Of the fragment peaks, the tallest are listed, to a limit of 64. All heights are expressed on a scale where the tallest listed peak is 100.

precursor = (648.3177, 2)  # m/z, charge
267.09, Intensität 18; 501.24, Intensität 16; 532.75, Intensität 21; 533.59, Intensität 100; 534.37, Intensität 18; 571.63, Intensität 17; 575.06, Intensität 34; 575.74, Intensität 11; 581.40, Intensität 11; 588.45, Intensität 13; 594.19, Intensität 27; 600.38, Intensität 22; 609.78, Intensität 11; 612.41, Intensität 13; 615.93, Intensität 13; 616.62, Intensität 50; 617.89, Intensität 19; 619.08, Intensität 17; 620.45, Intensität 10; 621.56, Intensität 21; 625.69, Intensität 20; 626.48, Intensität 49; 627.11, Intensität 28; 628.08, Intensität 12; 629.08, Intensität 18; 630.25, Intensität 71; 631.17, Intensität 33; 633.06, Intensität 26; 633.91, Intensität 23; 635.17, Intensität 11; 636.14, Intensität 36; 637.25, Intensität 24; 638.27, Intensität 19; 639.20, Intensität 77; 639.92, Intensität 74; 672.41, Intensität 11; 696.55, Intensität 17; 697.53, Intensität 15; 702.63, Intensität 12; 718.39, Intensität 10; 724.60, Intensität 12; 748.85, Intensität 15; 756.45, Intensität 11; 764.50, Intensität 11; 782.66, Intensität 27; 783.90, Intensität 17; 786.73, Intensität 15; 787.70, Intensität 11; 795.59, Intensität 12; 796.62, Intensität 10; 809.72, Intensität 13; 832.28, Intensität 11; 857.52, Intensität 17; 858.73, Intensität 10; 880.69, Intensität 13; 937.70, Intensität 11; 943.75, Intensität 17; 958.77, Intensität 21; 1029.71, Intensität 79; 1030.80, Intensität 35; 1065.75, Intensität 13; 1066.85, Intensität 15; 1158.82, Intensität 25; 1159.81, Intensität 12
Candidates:
1. HEAYVSVFSEK (99%)
Modifications: none | Molecular formula: C59H86N14O19 | Mass error: +1.1 ppm | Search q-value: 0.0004 | Order not fixed by the main ion series: S6-V7, F8-K11
Ions assigned:
267.09, Intensität 18 (b2); 501.24, Intensität 16 (b4); 532.75, Intensität 21 (?); 533.59, Intensität 100 (?); 534.37, Intensität 18 (?); 571.63, Intensität 17 (?); 575.06, Intensität 34 (?); 575.74, Intensität 11 (?); 581.40, Intensität 11 (?); 588.45, Intensität 13 (?); 594.19, Intensität 27 (?); 600.38, Intensität 22 (b5); 609.78, Intensität 11 (?); 612.41, Intensität 13 (?); 615.93, Intensität 13 (?); 616.62, Intensität 50 (?); 617.89, Intensität 19 (?); 619.08, Intensität 17 (?); 620.45, Intensität 10 (?); 621.56, Intensität 21 (?); 625.69, Intensität 20 (?); 626.48, Intensität 49 (?); 627.11, Intensität 28 (?); 628.08, Intensität 12 (?); 629.08, Intensität 18 (?); 630.25, Intensität 71 (?); 631.17, Intensität 33 (?); 633.06, Intensität 26 (?); 633.91, Intensität 23 (?); 635.17, Intensität 11 (?); 636.14, Intensität 36 (?); 637.25, Intensität 24 (?); 638.27, Intensität 19 (?); 639.20, Intensität 77 (prec-H2O++); 639.92, Intensität 74 (?); 672.41, Intensität 11 (?); 696.55, Intensität 17 (y6); 697.53, Intensität 15 (?); 702.63, Intensität 12 (?); 718.39, Intensität 10 (?); 724.60, Intensität 12 (?); 748.85, Intensität 15 (?); 756.45, Intensität 11 (?); 764.50, Intensität 11 (?); 782.66, Intensität 27 (?); 783.90, Intensität 17 (?); 786.73, Intensität 15 (b7); 787.70, Intensität 11 (?); 795.59, Intensität 12 (y7); 796.62, Intensität 10 (?); 809.72, Intensität 13 (?); 832.28, Intensität 11 (?); 857.52, Intensität 17 (?); 858.73, Intensität 10 (?); 880.69, Intensität 13 (?); 937.70, Intensität 11 (?); 943.75, Intensität 17 (?); 958.77, Intensität 21 (y8); 1029.71, Intensität 79 (y9); 1030.80, Intensität 35 (y9 13C); 1065.75, Intensität 13 (?); 1066.85, Intensität 15 (?); 1158.82, Intensität 25 (y10); 1159.81, Intensität 12 (y10 13C)

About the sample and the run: Taxonomy: Selaginella moellendorffii. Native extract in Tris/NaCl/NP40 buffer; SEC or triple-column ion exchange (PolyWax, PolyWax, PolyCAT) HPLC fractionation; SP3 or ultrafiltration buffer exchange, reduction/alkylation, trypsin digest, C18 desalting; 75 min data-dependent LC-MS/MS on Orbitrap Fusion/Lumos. Conditions of this sample: run type: fraction series; material: green tissue; extract: native protein extract, size exclusion chromatography; fraction: SEC fraction 26. Enzyme: trypsin. Source instrument: Orbitrap Fusion Lumos. Fragment m/z values are accurate only to about 0.5.